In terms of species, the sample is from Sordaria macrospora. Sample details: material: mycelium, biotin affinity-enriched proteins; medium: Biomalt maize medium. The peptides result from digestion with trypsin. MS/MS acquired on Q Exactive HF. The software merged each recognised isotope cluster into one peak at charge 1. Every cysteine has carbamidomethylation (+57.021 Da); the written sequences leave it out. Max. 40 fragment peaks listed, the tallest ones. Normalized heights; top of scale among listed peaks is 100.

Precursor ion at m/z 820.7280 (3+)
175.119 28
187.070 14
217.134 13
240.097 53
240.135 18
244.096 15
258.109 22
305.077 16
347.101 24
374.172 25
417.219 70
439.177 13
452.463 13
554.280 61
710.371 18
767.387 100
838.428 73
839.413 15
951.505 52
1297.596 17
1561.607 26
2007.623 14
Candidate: EQKPFEGLYACGELAGGVHGANR
Probability: 90%
Competing matches: -
Modified residues: only the fixed ones | Formula: C106H162N32O34S | Calculated mass: 2459.1652 Da | Precursor error: -1.2 ppm | Matched intensity: 80% | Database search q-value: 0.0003 | From protein: fumarate reductase (NADH) (SMACR_05782, A0A8S8ZKZ3) | Protein positions: 417-439 | Species: Sordaria macrospora | Precursor neutral mass: 2459.162 Da
Annotation: y1 at 175.119, EG internal at 187.070, b2-H2O at 240.097, b2 at 258.109, CGE internal at 347.101, PFE internal at 374.172, y4 at 417.219, y5 at 554.280, y7 at 710.371, y8 at 767.387, y9 at 838.428, y10 at 951.505, y13 at 1297.596